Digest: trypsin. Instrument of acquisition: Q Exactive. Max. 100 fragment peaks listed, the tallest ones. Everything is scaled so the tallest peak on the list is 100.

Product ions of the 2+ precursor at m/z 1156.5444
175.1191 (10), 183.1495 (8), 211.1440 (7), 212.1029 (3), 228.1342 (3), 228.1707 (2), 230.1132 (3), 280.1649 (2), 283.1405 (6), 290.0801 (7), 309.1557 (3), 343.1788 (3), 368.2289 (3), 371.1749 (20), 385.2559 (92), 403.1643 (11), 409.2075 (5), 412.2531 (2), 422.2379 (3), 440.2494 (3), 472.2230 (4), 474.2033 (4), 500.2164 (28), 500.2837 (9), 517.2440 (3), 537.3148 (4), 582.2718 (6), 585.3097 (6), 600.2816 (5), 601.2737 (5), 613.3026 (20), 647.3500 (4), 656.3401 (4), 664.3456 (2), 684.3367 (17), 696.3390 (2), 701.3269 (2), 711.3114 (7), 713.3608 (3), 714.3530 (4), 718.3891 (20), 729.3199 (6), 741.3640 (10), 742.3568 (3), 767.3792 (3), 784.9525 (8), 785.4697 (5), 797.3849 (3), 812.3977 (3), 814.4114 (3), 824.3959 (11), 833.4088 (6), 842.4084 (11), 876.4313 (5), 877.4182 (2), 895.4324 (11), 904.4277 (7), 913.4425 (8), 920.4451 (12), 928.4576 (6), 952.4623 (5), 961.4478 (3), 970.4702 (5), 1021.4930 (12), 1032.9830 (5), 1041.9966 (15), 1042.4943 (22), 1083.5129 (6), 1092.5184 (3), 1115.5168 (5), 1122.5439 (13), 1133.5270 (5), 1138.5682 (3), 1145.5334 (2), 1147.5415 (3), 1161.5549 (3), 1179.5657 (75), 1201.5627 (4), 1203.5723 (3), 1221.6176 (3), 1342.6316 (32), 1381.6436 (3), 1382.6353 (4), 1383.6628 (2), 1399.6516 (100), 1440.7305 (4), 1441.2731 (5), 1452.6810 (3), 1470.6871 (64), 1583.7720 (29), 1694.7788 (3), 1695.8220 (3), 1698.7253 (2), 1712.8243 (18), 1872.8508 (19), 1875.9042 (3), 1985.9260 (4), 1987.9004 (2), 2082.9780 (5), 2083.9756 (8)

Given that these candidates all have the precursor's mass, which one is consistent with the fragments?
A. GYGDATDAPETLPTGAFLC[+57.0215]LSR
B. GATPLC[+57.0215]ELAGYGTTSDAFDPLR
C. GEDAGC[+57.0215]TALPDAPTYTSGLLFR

(B)
b and y ions matched in the spectrum: 1 for A, 28 for B and 2 for C.

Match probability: 99%
Assigned peaks:
* 1399.6516 = y13
* 385.2559 = y3
* 1179.5657 = y11
* 1470.6871 = y14
* 1342.6316 = y12
* 1583.7720 = y15
* 500.2164 = internal-PLC[+57.0215]E
* 1042.4943 = y19++ 13C
* 718.3891 = y6
* 613.3026 = internal-PLC[+57.0215]EL
* 371.1749 = internal-PLC[+57.0215]
* 1872.8508 = y17
* 1712.8243 = y16
* 684.3367 = internal-PLC[+57.0215]ELA
* 1041.9966 = y19++
* 1122.5439 = y10
* 920.4451 = y8
* 1021.4930 = y9
* 403.1643 = internal-LC[+57.0215]E
* 824.3959 = b8-H2O
* 842.4084 = b8
* 895.4324 = b9-H2O
* 175.1191 = y1
* 500.2837 = y4
* 913.4425 = b9
* 183.1495 = internal-PL-CO
* 2083.9756 = y19 13C
* 211.1440 = internal-PL
* 711.3114 = b7-H2O
* 290.0801 = internal-C[+57.0215]E
* 833.4088 = y7
* 729.3199 = b7
* 1083.5129 = y20-H2O++
* 582.2718 = b6-H2O
* 1133.5270 = b11
* 1032.9830 = y19-H2O++
* 970.4702 = b10
* 952.4623 = b10-H2O
* 1115.5168 = b11-H2O
* 2082.9780 = y19
* 600.2816 = b6
* 647.3500 = y5
* 472.2230 = internal-TPLC[+57.0215]
* 474.2033 = internal-C[+57.0215]ELA
* 1985.9260 = y18
* 1382.6353 = y13-NH3
* 1092.5184 = y20++
* 1147.5415 = p-H2O++
* 440.2494 = b5
* 422.2379 = b5-H2O
* 1381.6436 = y13-H2O
* 1452.6810 = y14-H2O
* 1161.5549 = y11-H2O
* 309.1557 = b4-H2O
* 814.4114 = a8
* 230.1132 = b3
* 368.2289 = y3-NH3
* 212.1029 = b3-H2O
* 701.3269 = a7
* 412.2531 = a5